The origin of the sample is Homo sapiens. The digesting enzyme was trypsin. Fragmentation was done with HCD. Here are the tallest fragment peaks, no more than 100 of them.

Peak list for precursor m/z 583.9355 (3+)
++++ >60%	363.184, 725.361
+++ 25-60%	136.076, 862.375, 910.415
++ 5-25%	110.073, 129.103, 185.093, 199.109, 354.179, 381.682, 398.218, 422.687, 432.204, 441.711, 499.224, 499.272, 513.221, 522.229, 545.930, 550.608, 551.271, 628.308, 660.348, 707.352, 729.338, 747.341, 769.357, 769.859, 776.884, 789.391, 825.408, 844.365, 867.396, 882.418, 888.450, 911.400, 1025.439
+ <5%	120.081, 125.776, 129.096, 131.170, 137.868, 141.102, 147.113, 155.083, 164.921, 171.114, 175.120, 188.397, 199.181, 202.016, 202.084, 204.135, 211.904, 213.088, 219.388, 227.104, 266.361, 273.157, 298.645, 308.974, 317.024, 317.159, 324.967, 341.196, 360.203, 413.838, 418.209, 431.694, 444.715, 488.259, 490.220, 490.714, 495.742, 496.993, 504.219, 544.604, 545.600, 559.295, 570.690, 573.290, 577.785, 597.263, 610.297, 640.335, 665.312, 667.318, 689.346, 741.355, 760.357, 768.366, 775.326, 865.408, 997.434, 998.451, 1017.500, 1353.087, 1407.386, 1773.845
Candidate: DPGFRN[+0.9840]SSYPETGHGK (99%)
Elemental formula: C75H108N22O27
Calculated mass: 1748.7754 Da
Organism: Homo sapiens
Stretches of unproven order: D1-P2, G3-F4, N6-S8
Identified fragments:
y7: 725.361
y7^2: 363.184
immonium Y: 136.076
b8: 862.375
b9: 1025.439
y6: 628.308
y14^2 13C: 769.859
y14^2: 769.357
y1-H2O: 129.103
b8-H2O: 844.365
y7-H2O: 707.352
y7-H2O^2: 354.179
y5: 499.272
a2: 185.093
b9^2: 513.221
b8-H2O^2: 422.687
y4: 398.218
immonium H: 110.073
int. PE-CO: 199.109
int. PE: 227.104
y6-H2O: 610.297
y2: 204.135
b8^2: 431.694
y14-H2O^2: 760.357
y3: 341.196
b5: 573.290
b9-H2O^2: 504.219
y8^2: 444.715
b2: 213.088
y12^2: 667.318
y1: 147.113
int. PG: 155.083
immonium F: 120.081